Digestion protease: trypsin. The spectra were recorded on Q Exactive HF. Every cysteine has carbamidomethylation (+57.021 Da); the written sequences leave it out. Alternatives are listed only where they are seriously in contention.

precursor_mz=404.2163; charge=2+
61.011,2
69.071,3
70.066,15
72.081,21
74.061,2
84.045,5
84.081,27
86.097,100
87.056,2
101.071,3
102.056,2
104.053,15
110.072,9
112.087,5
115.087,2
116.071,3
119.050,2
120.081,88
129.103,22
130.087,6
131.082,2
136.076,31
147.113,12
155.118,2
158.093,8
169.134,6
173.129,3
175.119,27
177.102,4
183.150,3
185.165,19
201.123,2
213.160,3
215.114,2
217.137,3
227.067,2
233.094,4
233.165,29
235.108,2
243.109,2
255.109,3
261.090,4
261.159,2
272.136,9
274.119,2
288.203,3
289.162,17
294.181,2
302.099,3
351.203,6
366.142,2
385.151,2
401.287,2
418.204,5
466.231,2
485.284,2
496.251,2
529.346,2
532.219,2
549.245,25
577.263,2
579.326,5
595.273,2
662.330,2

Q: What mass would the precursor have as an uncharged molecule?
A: (m/z − 1.00728) × 2 = 806.418 Da.

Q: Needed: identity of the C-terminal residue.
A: Lysine, symbol K.

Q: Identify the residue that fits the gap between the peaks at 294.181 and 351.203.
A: Gap: 57.022 | Match: glycine (G) | Residue mass: 57.021

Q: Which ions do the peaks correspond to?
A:
147.113 y1 +K
294.181 y2 +F
351.203 y3 +G
466.231 y4 +D
595.273 y5 +E
213.160 b2 +LV
129.103 y1-H2O
130.087 y1-NH3
577.263 y5-H2O
185.165 a2
302.099 internal EDG
72.081 imm(V)
84.045 imm(E-H2O)
84.081 imm(K-NH3)
86.097 imm(L/I)
102.056 imm(E)
120.081 imm(F)

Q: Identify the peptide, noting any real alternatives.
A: LVEDGFK
Confidence: firm

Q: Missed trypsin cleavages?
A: None present.

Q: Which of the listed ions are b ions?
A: b2.

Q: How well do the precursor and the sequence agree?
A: Since the calculated m/z is 404.2160, the error works out to +0.8 ppm.

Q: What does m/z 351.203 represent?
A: The peak at m/z 351.203 comes from y3, that is, the last 3 residues (GFK), charge 1+.